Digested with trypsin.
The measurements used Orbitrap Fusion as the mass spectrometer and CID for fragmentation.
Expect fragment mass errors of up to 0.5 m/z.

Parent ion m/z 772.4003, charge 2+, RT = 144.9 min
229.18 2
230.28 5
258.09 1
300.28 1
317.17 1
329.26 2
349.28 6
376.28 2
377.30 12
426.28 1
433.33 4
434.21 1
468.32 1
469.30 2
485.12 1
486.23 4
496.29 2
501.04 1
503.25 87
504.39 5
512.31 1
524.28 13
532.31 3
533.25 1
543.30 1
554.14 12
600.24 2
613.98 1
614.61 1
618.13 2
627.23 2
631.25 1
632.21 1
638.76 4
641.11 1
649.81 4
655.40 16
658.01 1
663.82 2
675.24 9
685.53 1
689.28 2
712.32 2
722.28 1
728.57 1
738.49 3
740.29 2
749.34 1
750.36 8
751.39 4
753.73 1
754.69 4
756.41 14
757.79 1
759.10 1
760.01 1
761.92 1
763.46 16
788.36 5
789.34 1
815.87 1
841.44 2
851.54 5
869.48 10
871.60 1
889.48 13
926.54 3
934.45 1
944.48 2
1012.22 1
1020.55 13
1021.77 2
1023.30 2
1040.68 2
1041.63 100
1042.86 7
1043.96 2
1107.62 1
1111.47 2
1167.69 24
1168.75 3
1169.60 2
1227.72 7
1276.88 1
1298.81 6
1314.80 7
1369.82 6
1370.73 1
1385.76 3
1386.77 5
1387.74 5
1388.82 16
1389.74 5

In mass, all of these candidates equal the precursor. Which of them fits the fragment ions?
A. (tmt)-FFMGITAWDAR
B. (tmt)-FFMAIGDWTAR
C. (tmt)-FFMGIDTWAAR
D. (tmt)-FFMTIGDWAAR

Option D, (tmt)-FFMTIGDWAAR.

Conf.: 99%
Fragment ions: 1041.63 b7, 503.25 y4, 1167.69 y10, 763.46 parent-H2O^2+, 655.40 b3, 756.41 b4, 889.48 y8, 524.28 b2, 1020.55 y9, 377.30 b1, 869.48 b5, 675.24 y6, 1227.72 b8, 1369.82 b10, 1298.81 b9, 349.28 a1, 851.54 b5-H2O, 504.39 y4 iso1, 788.36 y7, 486.23 y4-NH3, 1168.75 y10 iso1, 926.54 b6, 738.49 b4-H2O, 496.29 a2, 841.44 a5, 1370.73 b10 iso1, 789.34 y7 iso1